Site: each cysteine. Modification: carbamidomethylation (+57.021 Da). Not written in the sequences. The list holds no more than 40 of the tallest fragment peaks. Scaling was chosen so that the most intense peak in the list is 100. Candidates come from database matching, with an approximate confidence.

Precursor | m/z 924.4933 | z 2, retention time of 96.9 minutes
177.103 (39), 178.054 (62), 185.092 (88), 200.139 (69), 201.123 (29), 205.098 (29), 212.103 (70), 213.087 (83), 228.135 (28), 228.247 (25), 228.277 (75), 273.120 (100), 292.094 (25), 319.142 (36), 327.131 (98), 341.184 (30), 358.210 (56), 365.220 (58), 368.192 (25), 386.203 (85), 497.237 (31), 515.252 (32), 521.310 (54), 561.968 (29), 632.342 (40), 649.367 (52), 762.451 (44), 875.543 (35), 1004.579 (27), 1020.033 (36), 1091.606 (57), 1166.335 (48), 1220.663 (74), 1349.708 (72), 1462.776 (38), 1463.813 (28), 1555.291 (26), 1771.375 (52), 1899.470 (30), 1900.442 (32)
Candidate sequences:
#1 ISGGALEESELIQGVAFK	0.99
Formula: C82H134N20O28
Error: +2.4 ppm
Intensity explained: 45%
Bonds covered: 11 of 17
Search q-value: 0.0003
Precursor neutral mass: 1846.972 Da
Peak assignments: internal-SGGA (273.120), b5 (386.203), y11 (1220.663), y12 (1349.708), y3 (365.220), y10 (1091.606), a5 (358.210), y5 (521.310), y6 (649.367), y7 (762.451), y6-17 (632.342), y13 (1462.776), y8 (875.543), b2 (201.123), internal-GVA (228.135), y9 (1004.579), b5-18 (368.192)

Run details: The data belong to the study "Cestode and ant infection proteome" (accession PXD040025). Sample origin: Temnothorax nylanderi. Protein digestion was performed with trypsin. MS/MS on Q Exactive HF, fragmentation by HCD.